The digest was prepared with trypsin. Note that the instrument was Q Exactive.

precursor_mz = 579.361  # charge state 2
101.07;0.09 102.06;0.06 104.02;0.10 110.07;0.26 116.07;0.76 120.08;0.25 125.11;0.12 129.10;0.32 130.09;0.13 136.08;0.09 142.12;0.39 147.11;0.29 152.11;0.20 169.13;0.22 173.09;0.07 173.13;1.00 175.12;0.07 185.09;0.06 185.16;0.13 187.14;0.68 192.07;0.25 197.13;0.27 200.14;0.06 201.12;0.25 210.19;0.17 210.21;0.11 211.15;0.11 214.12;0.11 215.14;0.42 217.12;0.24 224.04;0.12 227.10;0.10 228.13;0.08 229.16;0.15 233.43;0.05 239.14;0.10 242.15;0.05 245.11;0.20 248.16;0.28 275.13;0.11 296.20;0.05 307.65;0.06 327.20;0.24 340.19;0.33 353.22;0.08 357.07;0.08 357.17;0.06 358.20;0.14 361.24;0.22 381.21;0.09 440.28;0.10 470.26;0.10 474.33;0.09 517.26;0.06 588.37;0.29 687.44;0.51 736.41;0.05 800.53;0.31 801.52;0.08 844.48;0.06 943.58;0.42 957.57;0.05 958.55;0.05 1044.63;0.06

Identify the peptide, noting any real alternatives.
LTE(me)LVNILTK (fairly high, 90%)

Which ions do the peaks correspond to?
129.10,y1-H2O
130.09,y1-NH3
147.11,y1
187.14,a2
197.13,b2-H2O
215.14,b2
248.16,y2
327.20,internal-LVN
340.19,b3-H2O
358.20,b3
361.24,y3
440.28,internal-LVNI
470.26,internal-E(me)LVN
474.33,y4
588.37,y5
687.44,y6
800.53,y7
943.58,y8
1044.63,y9

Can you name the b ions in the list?
b2 and b3.

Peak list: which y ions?
y1, y2, y3, y4, y5, y6, y7, y8 and y9.

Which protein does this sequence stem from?
Uncharacterized protein YjlC (yjlC, O34633), residues 42 to 51.

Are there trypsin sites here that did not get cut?
It has none.